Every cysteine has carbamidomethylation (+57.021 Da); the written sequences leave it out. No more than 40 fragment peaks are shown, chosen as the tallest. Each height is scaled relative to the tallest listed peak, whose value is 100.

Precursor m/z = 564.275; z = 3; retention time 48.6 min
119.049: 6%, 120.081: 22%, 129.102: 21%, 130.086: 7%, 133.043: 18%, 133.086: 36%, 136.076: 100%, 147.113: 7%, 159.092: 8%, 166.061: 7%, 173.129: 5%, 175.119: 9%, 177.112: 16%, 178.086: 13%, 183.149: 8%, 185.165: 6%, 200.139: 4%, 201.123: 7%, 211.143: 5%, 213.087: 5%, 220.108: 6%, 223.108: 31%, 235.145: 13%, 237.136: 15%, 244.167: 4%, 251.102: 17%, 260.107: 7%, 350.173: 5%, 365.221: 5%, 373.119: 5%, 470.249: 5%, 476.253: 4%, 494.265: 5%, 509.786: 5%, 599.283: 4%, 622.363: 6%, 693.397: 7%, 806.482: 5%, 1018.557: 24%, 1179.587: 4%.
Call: YSYVCPDIAKEFAK (high, 99%)
Monoisotopic mass: 1689.8072 Da | Bonds covered: 8 of 13 | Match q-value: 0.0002 | Protein's organism: Elysia crispata | Observed mass: 1689.803 Da | Stretches of unproven order: Y1-S2, Y3-C5, P6-D7, F12-A13
Peak identities: 120.08 is immonium F | 129.10 is y1-H2O | 130.09 is y1-NH3 | 133.04 is immonium C(cam) | 136.08 is immonium Y | 147.11 is y1 | 200.14 is y2-H2O | 201.12 is y2-NH3 | 213.09 is int PD | 223.11 is a2 | 251.10 is b2 | 260.11 is int VC | 350.17 is int SYV | 365.22 is y3 | 373.12 is int CPD | 476.25 is y4-H2O | 494.27 is y4 | 509.79 is y9²⁺ | 599.28 is b10²⁺ | 622.36 is y5 | 693.40 is y6 | 806.48 is y7 | 1018.56 is y9

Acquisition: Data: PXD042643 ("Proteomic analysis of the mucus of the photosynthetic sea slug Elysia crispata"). The sample was prepared from Elysia crispata. The sample: material: mucus; time: adult. For digestion, trypsin was used. Acquisition details: instrument Q Exactive, fragmentation HCD.